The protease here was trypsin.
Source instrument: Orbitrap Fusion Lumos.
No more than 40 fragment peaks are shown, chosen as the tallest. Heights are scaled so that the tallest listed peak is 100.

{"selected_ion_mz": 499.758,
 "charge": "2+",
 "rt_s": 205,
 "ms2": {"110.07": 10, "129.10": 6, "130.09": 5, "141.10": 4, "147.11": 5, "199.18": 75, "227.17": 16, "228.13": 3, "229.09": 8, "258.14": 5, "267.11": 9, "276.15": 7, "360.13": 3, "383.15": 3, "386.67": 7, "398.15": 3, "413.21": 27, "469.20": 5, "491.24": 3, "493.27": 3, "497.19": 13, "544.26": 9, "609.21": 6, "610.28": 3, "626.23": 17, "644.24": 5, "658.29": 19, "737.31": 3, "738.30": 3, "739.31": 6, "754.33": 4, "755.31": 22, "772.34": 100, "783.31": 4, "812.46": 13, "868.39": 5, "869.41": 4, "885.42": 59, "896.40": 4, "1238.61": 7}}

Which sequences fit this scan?
LLNNMHEK [secure, 99%]

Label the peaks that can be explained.
imm. H = 110.07, y1-H2O = 129.10, y1-NH3 = 130.09, y1 = 147.11, a2 = 199.18, b2 = 227.17, int. LN = 228.13, int. NN = 229.09, y2-H2O = 258.14, int. HE = 267.11, y2 = 276.15, int. NNM = 360.13, y6++ = 386.67, int. MHE = 398.15, y3 = 413.21, precursor-NH3++ = 491.24, int. NNMH = 497.19, y4 = 544.26, y5 = 658.29, y6-H2O = 754.33, y6-NH3 = 755.31, y6 = 772.34, y7-NH3 = 868.39, y7 = 885.42

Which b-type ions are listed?
b2.

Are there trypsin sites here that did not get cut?
Count: 0.

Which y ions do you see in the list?
y1, y2, y3, y4, y5, y6 and y7.

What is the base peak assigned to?
The ion observed at m/z 772.34 is y6. It represents the last 6 residues (NNMHEK), charge 1+.